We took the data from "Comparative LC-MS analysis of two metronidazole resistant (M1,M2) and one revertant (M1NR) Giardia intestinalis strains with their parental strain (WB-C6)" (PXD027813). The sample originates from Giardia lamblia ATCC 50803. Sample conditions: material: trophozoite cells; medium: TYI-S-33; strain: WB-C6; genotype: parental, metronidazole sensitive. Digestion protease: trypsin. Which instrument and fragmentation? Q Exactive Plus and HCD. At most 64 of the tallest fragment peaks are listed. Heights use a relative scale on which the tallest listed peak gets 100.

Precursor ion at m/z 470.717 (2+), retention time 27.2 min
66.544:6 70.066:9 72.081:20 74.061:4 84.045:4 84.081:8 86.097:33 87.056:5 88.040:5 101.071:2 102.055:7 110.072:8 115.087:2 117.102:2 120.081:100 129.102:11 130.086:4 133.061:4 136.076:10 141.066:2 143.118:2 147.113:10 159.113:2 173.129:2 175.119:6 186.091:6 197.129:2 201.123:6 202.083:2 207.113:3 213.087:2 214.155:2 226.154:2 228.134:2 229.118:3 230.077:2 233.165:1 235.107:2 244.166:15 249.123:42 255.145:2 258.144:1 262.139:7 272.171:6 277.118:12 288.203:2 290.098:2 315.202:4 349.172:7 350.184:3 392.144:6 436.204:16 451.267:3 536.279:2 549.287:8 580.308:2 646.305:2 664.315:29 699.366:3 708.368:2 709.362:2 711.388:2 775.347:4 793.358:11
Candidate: FEDISSDK
Conf.: 99%
PTMs: none; Calculated mass: 939.4185 Da; Bond coverage: 7 of 7; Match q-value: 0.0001; Neutral mass: 939.419 Da
Peak labels: y1 147.113, y2 262.139, y3 349.172, y4 436.204, y5 549.287, y6 664.315, y7 793.358, b2 277.118, b3 392.144, y1-H2O 129.102, y1-NH3 130.086, y6-H2O 646.305, y7-H2O 775.347, a2 249.123, int(IS-CO) 173.129, int(IS) 201.123, int(DI) 229.118, int(SSD) 290.098, E-H2O immonium 84.045, K-NH3 immonium 84.081, L/I immonium 86.097, D immonium 88.040, E immonium 102.055, F immonium 120.081